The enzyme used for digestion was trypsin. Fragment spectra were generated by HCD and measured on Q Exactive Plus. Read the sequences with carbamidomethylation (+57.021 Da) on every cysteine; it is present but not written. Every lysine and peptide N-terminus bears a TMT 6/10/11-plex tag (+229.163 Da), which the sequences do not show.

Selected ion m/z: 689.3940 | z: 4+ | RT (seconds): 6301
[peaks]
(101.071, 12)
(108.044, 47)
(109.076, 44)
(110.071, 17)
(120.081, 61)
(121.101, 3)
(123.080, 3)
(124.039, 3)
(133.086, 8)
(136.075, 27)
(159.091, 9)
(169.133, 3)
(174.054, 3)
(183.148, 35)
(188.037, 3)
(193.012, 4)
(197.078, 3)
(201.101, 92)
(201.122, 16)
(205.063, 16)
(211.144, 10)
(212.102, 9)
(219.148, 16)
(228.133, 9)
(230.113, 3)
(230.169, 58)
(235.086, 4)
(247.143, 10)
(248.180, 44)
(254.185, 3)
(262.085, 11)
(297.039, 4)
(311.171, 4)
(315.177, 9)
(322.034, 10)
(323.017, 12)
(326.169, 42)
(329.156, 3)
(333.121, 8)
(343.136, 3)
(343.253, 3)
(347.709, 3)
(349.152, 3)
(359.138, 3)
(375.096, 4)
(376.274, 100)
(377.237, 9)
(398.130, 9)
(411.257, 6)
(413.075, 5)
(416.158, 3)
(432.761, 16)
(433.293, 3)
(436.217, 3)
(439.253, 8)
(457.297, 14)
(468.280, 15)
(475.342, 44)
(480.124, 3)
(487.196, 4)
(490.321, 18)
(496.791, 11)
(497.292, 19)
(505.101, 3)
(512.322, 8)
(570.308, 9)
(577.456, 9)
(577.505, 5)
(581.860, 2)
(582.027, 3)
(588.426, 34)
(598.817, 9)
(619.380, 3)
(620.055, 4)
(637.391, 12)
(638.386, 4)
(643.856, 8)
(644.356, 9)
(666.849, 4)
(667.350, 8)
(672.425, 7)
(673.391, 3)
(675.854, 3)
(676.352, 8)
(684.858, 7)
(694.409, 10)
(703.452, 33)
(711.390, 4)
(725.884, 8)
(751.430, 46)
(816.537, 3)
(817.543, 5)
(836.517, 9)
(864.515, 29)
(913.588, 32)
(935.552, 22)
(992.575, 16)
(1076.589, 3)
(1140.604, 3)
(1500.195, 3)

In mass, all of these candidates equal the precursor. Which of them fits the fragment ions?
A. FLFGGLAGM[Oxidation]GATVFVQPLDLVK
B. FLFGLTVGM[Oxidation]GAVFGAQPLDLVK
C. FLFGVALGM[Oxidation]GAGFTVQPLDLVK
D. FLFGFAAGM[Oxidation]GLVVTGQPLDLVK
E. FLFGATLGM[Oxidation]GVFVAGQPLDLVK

The answer is A. b and y ions that find a matching peak: 15 for A, 11 for B, 12 for C, 11 for D and 11 for E.

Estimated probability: 0.99
Peak annotations: 376.274 y1, 475.342 y2, 588.426 y3, 703.452 y4, 816.537 y5, 913.588 y6, 457.297 y6^2, 377.237 b1, 490.321 b2, 637.391 b3, 694.409 b4, 751.430 b5, 864.515 b6, 935.552 b7, 992.575 b8, 512.322 y7-H2O^2, 619.380 b3-H2O, 836.517 a6, 673.391 parent-CH4SO^4, 212.102 internal GAT-H2O, 228.133 internal GGL, 230.113 internal GAT, 262.085 internal GM[Oxidation]G, 326.169 internal PLD, 333.121 internal AGM[Oxidation]G, 439.253 internal PLDL, 101.071 imm(Q), 120.081 imm(F), 230.169 cleaved tag